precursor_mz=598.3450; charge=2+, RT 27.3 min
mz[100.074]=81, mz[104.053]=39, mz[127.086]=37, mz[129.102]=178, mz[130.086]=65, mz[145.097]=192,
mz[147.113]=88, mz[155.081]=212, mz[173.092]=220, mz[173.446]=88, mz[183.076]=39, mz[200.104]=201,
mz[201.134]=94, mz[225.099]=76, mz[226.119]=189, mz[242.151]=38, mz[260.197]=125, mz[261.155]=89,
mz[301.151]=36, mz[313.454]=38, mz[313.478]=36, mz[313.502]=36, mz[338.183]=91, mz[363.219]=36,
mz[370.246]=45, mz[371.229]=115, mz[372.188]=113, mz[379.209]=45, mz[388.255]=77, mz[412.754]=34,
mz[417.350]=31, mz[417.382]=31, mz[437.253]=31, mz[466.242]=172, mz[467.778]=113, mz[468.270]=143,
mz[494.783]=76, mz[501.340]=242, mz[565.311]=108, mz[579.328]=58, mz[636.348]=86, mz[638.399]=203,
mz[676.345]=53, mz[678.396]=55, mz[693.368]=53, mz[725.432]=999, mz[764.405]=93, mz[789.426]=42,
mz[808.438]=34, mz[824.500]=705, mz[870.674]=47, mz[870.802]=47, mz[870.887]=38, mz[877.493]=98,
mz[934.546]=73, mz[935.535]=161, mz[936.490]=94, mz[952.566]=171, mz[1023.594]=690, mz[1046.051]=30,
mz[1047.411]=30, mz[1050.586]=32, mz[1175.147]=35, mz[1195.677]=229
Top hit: ATAQVSHLQLK
Match probability: 0.99
Mods: none | Molecular formula: C52H90N16O16 | Precursor error: +2.8 ppm | Backbone bonds with an ion: 9 of 10 | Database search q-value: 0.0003 | Protein: FK506-binding protein 15 (FKBP15, Q5T1M5) | Protein positions: 648-658 | Protein's organism: Homo sapiens | Measured neutral mass: 1194.675 Da | Order not fixed by the main ion series: A1-T2
Annotation:
y1-H2O: 129.102
y1-NH3: 130.086
a2: 145.097
y1: 147.113
b2-H2O: 155.081
b2: 173.092
internal AQ: 200.104
internal SH: 225.099
b3-H2O: 226.119
internal LQ: 242.151
y2: 260.197
internal TAQ: 301.151
internal SHL: 338.183
y6++: 363.219
y3-H2O: 370.246
y3-NH3: 371.229
b4: 372.188
internal HLQ: 379.209
y3: 388.255
y7++: 412.754
internal VSHL: 437.253
internal SHLQ: 466.242
y8-H2O++: 467.778
y8-NH3++: 468.270
y4: 501.340
y5: 638.399
y6: 725.432
b8: 808.438
y7: 824.500
y8-H2O: 934.546
y8-NH3: 935.535
b9: 936.490
y8: 952.566
y9: 1023.594
precursor: 1195.677

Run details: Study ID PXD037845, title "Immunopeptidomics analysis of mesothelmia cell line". Sample organism: Homo sapiens. Protease digestion: not performed. Spectra were acquired on Orbitrap Fusion.